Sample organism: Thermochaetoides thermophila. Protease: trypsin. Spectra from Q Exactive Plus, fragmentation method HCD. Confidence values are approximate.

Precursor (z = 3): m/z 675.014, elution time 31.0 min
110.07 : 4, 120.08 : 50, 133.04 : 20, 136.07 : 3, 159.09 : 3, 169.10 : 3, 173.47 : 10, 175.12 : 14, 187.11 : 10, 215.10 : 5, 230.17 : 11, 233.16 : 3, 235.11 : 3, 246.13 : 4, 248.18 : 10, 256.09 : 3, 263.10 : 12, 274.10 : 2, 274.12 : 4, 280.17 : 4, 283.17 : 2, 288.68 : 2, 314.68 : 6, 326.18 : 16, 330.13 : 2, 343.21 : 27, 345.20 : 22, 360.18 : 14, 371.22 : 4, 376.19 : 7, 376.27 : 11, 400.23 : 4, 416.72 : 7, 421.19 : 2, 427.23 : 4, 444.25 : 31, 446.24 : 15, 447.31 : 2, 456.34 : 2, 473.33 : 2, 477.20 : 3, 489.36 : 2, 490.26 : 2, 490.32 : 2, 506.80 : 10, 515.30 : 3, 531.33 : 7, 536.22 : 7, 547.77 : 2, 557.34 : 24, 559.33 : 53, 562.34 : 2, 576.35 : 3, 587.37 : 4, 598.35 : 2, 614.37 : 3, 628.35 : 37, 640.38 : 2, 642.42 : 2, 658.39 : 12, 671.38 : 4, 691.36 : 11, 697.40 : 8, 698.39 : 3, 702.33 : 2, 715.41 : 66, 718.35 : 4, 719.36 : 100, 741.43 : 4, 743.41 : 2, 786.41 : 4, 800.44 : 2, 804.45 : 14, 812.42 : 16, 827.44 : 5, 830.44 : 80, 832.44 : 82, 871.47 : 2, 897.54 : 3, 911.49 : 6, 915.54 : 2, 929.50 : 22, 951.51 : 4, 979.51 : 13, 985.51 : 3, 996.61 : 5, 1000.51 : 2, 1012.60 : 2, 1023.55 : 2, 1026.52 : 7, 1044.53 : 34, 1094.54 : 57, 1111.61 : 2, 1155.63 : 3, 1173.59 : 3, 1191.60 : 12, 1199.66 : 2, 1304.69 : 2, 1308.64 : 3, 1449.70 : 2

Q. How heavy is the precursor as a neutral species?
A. Evaluating 3 × (m/z − 1.00728) gives 2022.020 Da.

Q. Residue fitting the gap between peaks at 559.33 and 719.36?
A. A residue mass of 160.03, that of cysteine (C) with carbamidomethylation, matches the observed gap of 160.03.

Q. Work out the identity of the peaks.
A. y(1) +R 175.12 | y(3) +PA 343.21 | y(4) +T 444.25 | y(5) +L 557.34 | y(6) +T 658.39 | y(7) +G 715.41 | y(8) +D 830.44 | y(9) +V 929.50 | y(10) +D 1044.53 | y(11) +F 1191.60 | y(12) +L 1304.69 | b(1) +(tmt)-N(deam) 345.20 | b(2) +T 446.24 | b(3) +I 559.33 | b(4) +C(cam) 719.36 | b(5) +L 832.44 | b(6) +F 979.51 | b(7) +D 1094.54 | b(9) +VD 1308.64 | y(3)-NH3 326.18 | y(4)-NH3 427.23 | y(6)-H2O 640.38 | y(7)-H2O 697.40 | y(8)-H2O 812.42 | y(9)-H2O 911.49 | y(10)-H2O 1026.52 | y(11)-H2O 1173.59 | b(4)-NH3 702.33 | a(3) 531.33 | a(4) 691.36 | a(5) 804.45 | a(6) 951.51 | internal-PA 169.10 | internal-DV-CO 187.11 | internal-DV 215.10 | internal-FD-CO 235.11 | internal-IC(cam)-CO 246.13 | internal-DGT-H2O 256.09 | internal-FD 263.10 | internal-DGT 274.10 | internal-IC(cam) 274.12 | internal-DVD 330.13 | internal-LFD 376.19 | internal-C(cam)LF 421.19 | internal-FDVD 477.20 | internal-C(cam)LFD 536.22 | imm(F) 120.08 | imm(C(cam)) 133.04 | cleaved tag 230.17

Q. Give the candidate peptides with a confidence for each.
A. (tmt)-N(deam)TIC(cam)LFDVDGTLTPAR (prob. 99%)

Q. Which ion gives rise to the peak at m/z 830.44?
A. m/z 830.44 corresponds to y(8), i.e. the last 8 residues (DGTLTPAR), charge 1+.